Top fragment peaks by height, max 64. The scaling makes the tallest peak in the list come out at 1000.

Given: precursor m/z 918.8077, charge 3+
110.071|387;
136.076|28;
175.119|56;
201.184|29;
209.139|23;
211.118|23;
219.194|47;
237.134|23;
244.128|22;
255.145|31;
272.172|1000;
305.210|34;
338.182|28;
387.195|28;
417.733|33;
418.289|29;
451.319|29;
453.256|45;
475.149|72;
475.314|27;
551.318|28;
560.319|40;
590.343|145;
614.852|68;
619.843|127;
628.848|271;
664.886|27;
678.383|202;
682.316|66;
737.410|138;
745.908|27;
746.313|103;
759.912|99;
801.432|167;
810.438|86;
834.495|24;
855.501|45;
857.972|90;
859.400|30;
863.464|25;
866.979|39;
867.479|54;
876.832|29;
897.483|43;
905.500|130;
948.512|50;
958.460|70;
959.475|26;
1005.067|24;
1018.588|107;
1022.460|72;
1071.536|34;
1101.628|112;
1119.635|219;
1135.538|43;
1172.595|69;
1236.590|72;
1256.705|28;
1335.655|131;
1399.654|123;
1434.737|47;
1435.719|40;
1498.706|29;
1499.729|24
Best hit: [+304.2054]-GLDFPALTHVYTLYLPM[+15.9949]N[+0.9840]DPR 95%
Calculated mass: 2753.4041 Da; Precursor error: -1.0 ppm; Intensity explained: 86%; Bonds covered: 16 of 20; Protein's organism: Phaeodactylum tricornutum; Residues whose order the peaks leave open: G1-L2, P5-A6, P16-N18
Annotated peaks:
  272.172 y2
  110.071 Imm-H
  628.848 b9²⁺
  1119.635 b8
  678.383 b10²⁺
  801.432 b12-H2O²⁺
  590.343 b3
  737.410 b4
  1335.655 y11-CH4SO
  905.500 b6
  619.843 b9-H2O²⁺
  1399.654 y11
  1101.628 b8-H2O
  1018.588 b7
  746.313 y6
  759.912 b11²⁺
  857.972 b13-H2O²⁺
  810.438 b12²⁺
  475.149 int PM[+15.9949]N[+0.9840]D
  1022.460 y8
  1236.590 y10
  958.460 y8-CH4SO
  1172.595 y10-CH4SO
  682.316 y6-CH4SO
  175.119 y1
  867.479 b13²⁺ 13C
  948.512 b14²⁺
  1135.538 y9
  866.979 b13²⁺
  305.210 cleaved tag
  255.145 y2-NH3
  859.400 y7
  1498.706 y12
  387.195 y3
  136.076 Imm-Y
  1256.705 b9
  338.182 int THV
  475.314 b2
  1005.067 b15²⁺
  237.134 int HV
  209.139 int HV-CO

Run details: Material from Phaeodactylum tricornutum was analysed. The diatom Phaeodactylum tricornutum was grown under varying iron levels over a diel cycle, or under short-term nitrogen changes with different nitrogen sources. The proteome and phosphoproteome were profiled with iTRAQ labelling to find phosphorylation changes tied to nutrient status. The sample: material: cells. Digested with trypsin. Instrument of acquisition: LTQ Orbitrap Velos.